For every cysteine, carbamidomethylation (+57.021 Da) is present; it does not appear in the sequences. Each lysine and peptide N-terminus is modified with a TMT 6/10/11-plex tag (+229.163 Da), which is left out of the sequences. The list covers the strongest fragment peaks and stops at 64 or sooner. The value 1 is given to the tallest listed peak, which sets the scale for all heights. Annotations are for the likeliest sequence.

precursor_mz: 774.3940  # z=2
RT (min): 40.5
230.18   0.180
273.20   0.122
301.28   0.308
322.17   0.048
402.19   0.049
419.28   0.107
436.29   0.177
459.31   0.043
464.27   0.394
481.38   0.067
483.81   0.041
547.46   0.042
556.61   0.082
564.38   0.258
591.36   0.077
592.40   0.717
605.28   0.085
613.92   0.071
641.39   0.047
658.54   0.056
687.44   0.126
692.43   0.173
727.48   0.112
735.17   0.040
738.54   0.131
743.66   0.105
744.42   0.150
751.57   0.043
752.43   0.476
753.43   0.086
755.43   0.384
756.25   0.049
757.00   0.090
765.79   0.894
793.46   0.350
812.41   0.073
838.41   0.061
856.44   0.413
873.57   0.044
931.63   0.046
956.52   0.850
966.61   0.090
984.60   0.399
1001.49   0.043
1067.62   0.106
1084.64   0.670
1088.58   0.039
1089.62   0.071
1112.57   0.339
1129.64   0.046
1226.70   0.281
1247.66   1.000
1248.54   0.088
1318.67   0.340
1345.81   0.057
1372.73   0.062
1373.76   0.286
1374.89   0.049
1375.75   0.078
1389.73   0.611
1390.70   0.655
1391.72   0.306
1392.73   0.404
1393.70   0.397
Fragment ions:
y2 +FR: 322.17
y3 +N: 436.29
y5 +QQ: 692.43
y6 +T: 793.46
y7 +Y: 956.52
y8 +Q: 1084.64
y9 +Y: 1247.66
b1 +A: 301.28
b2 +Y: 464.27
b3 +Q: 592.40
b4 +Y: 755.43
b5 +T: 856.44
b6 +Q: 984.60
b7 +Q: 1112.57
b8 +N: 1226.70
b9 +F: 1373.76
y3-NH3: 419.28
y4-NH3: 547.46
y8-NH3: 1067.62
b4-NH3: 738.54
b5-H2O: 838.41
b6-H2O: 966.61
a1: 273.20
a4: 727.48
a9: 1345.81
y4 or a3: 564.38
parent-H2O++: 765.79
b4 13C: 756.25
y9 13C: 1248.54
b9 13C: 1374.89
Proposed sequence: AYQYTQQNFR [confident]
Modifications: only the fixed ones | Molecular formula: C67[13C]4H103N18[15N]O20 | Precursor error: +0.2 ppm | Bonds covered: 9 of 9 | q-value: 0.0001 | Taxon: Homo sapiens | Neutral mass: 1546.773 Da | Order taken from the database: none

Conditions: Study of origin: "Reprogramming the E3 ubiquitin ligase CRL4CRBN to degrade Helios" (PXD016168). The sample was taken from Homo sapiens. Experimental condition: run type: fraction series; strain: Jurkat; material: cells; health: T-cell acute lymphoblastic leukemia cell line; time: 4 hours; tmt channels: vehicle (DMSO) x3, ALV1 1 µM, ALV2 1 µM; fraction: 17. Enzyme used for proteolysis: trypsin. Measured on Orbitrap Fusion Lumos (CID). Low-resolution MS/MS; allow 0.5 m/z on fragment masses.